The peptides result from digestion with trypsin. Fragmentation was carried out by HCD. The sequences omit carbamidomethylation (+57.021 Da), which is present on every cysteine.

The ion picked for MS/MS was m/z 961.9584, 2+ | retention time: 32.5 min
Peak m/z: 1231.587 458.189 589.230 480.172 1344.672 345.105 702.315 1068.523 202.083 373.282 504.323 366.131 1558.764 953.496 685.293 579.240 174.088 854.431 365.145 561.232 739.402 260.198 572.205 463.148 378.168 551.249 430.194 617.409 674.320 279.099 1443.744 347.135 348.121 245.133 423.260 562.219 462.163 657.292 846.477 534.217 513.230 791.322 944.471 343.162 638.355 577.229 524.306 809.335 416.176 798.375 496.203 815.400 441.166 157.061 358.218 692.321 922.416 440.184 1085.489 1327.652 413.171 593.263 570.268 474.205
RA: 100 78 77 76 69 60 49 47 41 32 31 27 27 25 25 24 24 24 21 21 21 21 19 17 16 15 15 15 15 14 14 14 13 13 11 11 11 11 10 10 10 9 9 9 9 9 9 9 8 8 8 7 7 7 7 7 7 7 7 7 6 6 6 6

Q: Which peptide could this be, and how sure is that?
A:
1. NSYDVIYDVDTNTYIK	0.99

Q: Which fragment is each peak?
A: 260.198 -> y2+, 423.260 -> y3+, 524.306 -> y4+, 638.355 -> y5+, 739.402 -> y6+, 854.431 -> y7+, 953.496 -> y8+, 1068.523 -> y9+, 1231.587 -> y10+, 1344.672 -> y11+, 1443.744 -> y12+, 1558.764 -> y13+, 202.083 -> b2+, 365.145 -> b3+, 480.172 -> b4+, 579.240 -> b5+, 692.321 -> b6+, 1327.652 -> y11-NH3+, 347.135 -> b3-H2O+, 348.121 -> b3-NH3+, 462.163 -> b4-H2O+, 463.148 -> b4-NH3+, 561.232 -> b5-H2O+, 562.219 -> b5-NH3+, 674.320 -> b6-H2O+, 174.088 -> a2+, 551.249 -> a5+, 279.099 -> int YD, 366.131 -> int SYD, 378.168 -> int YDV, 430.194 -> int VDTN